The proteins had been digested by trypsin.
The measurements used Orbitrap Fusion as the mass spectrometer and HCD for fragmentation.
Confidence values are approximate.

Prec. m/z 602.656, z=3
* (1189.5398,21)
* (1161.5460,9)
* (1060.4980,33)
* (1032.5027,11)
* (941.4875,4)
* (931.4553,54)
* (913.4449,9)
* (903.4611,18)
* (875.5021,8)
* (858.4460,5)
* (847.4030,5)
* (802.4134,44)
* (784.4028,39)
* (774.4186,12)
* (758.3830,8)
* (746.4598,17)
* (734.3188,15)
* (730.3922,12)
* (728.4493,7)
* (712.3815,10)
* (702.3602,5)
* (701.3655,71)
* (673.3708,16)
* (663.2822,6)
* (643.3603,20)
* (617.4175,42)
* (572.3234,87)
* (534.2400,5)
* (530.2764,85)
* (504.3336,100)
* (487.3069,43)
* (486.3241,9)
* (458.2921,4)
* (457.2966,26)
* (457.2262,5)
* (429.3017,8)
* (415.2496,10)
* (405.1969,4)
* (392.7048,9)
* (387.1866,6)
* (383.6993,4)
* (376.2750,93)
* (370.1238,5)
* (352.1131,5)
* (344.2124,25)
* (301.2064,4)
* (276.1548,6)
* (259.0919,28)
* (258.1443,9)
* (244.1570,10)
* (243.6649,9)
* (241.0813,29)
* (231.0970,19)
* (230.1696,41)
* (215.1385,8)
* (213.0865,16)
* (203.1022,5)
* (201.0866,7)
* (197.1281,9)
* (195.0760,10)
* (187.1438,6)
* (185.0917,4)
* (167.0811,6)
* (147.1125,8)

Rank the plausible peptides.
{"[TMT6plex]-NLDETEEELQK[TMT6plex]": "confident"}

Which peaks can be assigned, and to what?
y1 = 376.2750, y2 = 504.3336, y3 = 617.4175, y4 = 746.4598, y5 = 875.5021, b1 = 344.2124, b2 = 457.2966, b3 = 572.3234, b4 = 701.3655, b5 = 802.4134, b6 = 931.4553, b7 = 1060.4980, b8 = 1189.5398, y2-H2O = 486.3241, y2-NH3 = 487.3069, y2-NH3++ = 244.1570, y4-H2O = 728.4493, b5-H2O = 784.4028, b6-H2O = 913.4449, a2 = 429.3017, a4 = 673.3708, a5 = 774.4186, a6 = 903.4611, a7 = 1032.5027, a8 = 1161.5460, int(ET-CO) = 203.1022, int(ET-H2O) = 213.0865, int(ET) = 231.0970, int(EE-H2O) = 241.0813, int(EE) = 259.0919, cleaved tag = 230.1696

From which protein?
Myosin heavy chain, non-muscle (zip, Q99323), residues 1969 to 1979; it is shared, with other genes numbering 1.